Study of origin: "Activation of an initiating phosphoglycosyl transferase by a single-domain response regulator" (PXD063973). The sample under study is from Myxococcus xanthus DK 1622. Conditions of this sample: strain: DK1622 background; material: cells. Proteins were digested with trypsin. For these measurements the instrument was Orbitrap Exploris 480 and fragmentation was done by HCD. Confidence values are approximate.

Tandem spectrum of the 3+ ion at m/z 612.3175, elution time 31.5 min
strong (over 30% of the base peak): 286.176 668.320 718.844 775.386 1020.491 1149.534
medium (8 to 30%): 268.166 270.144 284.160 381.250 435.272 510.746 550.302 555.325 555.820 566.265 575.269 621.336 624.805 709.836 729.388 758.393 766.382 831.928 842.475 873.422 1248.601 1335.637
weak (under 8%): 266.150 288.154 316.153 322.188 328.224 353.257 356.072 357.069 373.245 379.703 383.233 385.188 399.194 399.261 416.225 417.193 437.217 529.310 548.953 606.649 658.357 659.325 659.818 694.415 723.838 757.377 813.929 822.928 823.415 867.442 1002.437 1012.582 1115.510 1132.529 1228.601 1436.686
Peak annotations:
y2: 322.188
y3: 435.272
y4: 550.302
y5: 621.336
y6: 758.393
y6++: 379.703
y7: 873.422
y7++: 437.217
y8: 1020.491
y8++: 510.746
y9: 1149.534
y9++: 575.269
y10: 1248.601
y10++: 624.805
y11: 1335.637
y11++: 668.320
y12: 1436.686
y12++: 718.844
y13++: 775.386
y14++: 831.928
y15++: 867.442
b3: 286.176
b4: 399.261
b14++: 757.377
y9-H2O++: 566.265
y12-H2O++: 709.836
y13-H2O++: 766.382
y14-H2O++: 822.928
y14-NH3++: 823.415
b3-H2O: 268.166
b4-H2O: 381.250
int. TSV-H2O: 270.144
int. TSV: 288.154
int. SVE: 316.153
int. ILT: 328.224
Candidate peptides: {"TAILTSVEFDHADIFR": "99%"}
Mods: none; Elemental formula: C83H127N21O26; Mass error: +2.5 ppm; Source protein: UDP-N-acetylmuramate:L-alanyl-gamma-D-glutamyl-meso-diaminopimelate ligase (mpl, Q1DB17)
Likely interfering peptide: LPGILAEIPGSR [z=2] - y4 416.225, y5 529.310, y6 658.357, b7 694.415, y7 729.388, y8 842.475, y10 1012.582